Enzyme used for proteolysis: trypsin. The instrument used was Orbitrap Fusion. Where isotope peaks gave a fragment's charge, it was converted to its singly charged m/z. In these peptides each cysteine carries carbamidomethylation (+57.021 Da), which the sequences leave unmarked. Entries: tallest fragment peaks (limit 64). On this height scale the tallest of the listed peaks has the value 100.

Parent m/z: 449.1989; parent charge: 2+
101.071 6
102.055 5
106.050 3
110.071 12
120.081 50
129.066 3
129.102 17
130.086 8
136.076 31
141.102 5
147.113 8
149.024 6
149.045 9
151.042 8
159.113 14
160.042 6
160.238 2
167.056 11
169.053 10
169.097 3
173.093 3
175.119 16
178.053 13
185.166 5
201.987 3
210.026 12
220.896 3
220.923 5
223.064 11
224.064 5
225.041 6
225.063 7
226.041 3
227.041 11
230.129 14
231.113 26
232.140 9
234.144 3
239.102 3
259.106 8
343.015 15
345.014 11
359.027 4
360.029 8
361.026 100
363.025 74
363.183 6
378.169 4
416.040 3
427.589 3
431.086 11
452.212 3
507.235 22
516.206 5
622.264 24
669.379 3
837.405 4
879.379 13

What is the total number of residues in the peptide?
The peptide is 8 residues long.

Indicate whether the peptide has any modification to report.
No reportable modification.

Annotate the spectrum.
y1 = 175.119 | y2 = 232.140 | y3 = 363.183 | y5 = 507.235 | y6 = 622.264 | b2-17 = 259.106 | a1 = 101.071 | imm(F) = 120.081

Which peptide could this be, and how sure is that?
1. QFDGSMGR | 0.99

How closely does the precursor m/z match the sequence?
Calculated m/z 449.1978 implies an error of +2.4 ppm.

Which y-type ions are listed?
y1, y2, y3, y5 and y6.

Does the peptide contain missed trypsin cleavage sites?
No missed sites.